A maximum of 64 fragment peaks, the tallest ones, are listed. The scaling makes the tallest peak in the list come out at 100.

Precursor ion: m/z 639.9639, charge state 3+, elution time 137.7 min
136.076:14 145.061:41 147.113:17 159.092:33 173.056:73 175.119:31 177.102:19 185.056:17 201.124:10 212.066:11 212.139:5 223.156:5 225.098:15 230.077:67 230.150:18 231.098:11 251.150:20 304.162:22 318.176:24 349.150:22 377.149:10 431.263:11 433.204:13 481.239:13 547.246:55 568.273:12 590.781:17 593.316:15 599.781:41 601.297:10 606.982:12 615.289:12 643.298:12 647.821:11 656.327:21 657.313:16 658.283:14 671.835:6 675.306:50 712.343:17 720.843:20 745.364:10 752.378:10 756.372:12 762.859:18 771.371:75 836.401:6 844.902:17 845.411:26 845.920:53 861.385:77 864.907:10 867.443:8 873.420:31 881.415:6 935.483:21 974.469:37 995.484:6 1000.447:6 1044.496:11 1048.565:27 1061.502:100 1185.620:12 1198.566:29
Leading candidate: DGGFTELHSLWQNEER (very strong)
Modified residues: none; Chemical formula: C83H120N24O29; Calculated mass: 1916.8653 Da; Explained intensity: 74%; From protein: Chromodomain-helicase-DNA-binding protein 4 (CHD4, Q14839); Measured neutral mass: 1916.870 Da
What each peak is: a(2) 145.06 | Imm-W 159.09 | b(2) 173.06 | y(1) 175.12 | SL internal 201.12 | b(3)-H2O 212.07 | LH-CO internal 223.16 | HS internal 225.10 | b(3) 230.08 | TE internal 231.10 | LH internal 251.15 | y(2) 304.16 | a(4) 349.15 | b(4) 377.15 | y(3) 433.20 | TELH internal 481.24 | y(4) 547.25 | y(9)-H2O 2+ 590.78 | y(9) 2+ 599.78 | y(10) 2+ 656.33 | y(5)-NH3 658.28 | y(5) 675.31 | y(11) 2+ 720.84 | y(12)-NH3 2+ 762.86 | y(12) 2+ 771.37 | y(13) 2+ 844.90 | y(13) 2+ isotope 845.41 | y(13) 2+ 2nd isotope 845.92 | y(6) 861.39 | y(14)-NH3 2+ 864.91 | y(14) 2+ 873.42 | y(7) 974.47 | y(8) 1061.50 | y(9) 1198.57
Probable second peptide in the scan: TKYDNLHLEDLFIGNK [z=3] - y(1) 147.11 | b(2) 230.15 | y(3) 318.18 | y(4) 431.26 | y(8) 935.48 | y(9) 1048.57 | y(10) 1185.62

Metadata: Sample organism: Homo sapiens. Fragmentation method: HCD.